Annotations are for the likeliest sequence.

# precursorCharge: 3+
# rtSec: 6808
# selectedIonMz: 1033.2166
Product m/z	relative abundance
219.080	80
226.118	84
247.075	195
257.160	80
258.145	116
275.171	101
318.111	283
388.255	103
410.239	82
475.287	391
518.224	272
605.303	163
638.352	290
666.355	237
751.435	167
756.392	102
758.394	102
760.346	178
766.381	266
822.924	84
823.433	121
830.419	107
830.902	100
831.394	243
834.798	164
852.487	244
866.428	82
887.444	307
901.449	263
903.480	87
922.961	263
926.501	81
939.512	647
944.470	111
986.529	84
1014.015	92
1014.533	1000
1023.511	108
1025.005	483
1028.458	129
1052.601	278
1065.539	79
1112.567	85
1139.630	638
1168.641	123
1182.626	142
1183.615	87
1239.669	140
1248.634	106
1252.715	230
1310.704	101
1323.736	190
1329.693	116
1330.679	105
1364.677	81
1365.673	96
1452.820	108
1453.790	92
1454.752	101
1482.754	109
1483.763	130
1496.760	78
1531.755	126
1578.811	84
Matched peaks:
226.118 → internal PQ
257.160 → y2-H2O
258.145 → y2-NH3
275.171 → y2
388.255 → y3
410.239 → internal PQAL
475.287 → y4
518.224 → internal PAFSD
605.303 → b6
638.352 → y5
751.435 → y6
766.381 → b15++
822.924 → b16++
823.433 → b16++ M+1
830.419 → b8
852.487 → y7
887.444 → b17++
901.449 → b9
922.961 → b18++
939.512 → y8
1014.015 → b20-H2O++
1014.533 → b10
1052.601 → y9
1139.630 → y10
1182.626 → b12
1252.715 → y11
1329.693 → b13
1483.763 → y28-NH3++
1531.755 → b15
Plausible peptides:
* LHAGPEPQALPAFSDLEALSLSTLYSLQK with an M+1 precursor | good, 90%
Modifications: none
Monoisotopic mass: 3095.6179 Da
Share of listed intensity explained: 60%

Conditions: The sample under study is from Homo sapiens. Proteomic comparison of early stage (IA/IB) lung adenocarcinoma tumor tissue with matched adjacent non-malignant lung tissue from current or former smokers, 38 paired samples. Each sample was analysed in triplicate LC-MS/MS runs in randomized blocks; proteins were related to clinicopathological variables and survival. Sample conditions: material: lung tissue; clinical group: lung adenocarcinoma tumor; method: nanoLC-MS/MS, Q Exactive Plus, data-dependent, label-free. Proteins were digested with trypsin. Which fragmentation method? HCD.